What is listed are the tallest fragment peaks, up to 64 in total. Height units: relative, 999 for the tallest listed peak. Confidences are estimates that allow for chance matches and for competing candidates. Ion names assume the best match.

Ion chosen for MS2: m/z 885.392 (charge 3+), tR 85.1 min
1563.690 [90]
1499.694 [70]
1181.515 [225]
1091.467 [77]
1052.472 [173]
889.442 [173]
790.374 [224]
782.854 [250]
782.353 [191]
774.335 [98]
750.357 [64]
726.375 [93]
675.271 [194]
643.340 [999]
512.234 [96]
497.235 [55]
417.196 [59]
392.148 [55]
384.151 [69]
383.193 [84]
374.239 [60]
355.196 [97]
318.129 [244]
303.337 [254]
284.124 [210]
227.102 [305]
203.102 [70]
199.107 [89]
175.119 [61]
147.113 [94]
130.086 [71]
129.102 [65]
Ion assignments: {"y1 +K": 147.113, "y3 +NI": 374.239, "y6 +PGD": 643.340, "y7 +M[+15.9949]": 790.374, "y8 +V": 889.442, "y9 +M[+31.9898]": 1052.472, "y10 +E": 1181.515, "y14": 1563.690, "y14++": 782.353, "b2 +TT": 203.102, "b3 +D": 318.129, "b4 +V": 417.196, "b10": 1091.467, "y1-H2O": 129.102, "y1-NH3": 130.086, "y7-CH4SO": 726.375, "y14-CH4SO": 1499.694, "y14-CH4SO++": 750.357, "int. PE-CO": 199.107, "int. PE": 227.102, "int. PEG": 284.124, "int. PEGV": 383.193, "int. PGDN": 384.151, "int. VEM[+31.9898]": 392.148, "int. PGDNI": 497.235, "int. PEGVE": 512.234, "y14++ isotope": 782.854}
Possible peptides: {"TTDVTGNC[+57.0215]ELPEGVEM[+31.9898]VM[+15.9949]PGDNIK": 0.40}
Neutral mass: 2653.154 Da

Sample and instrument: The peptides result from digestion with trypsin. Spectra from Q Exactive HF.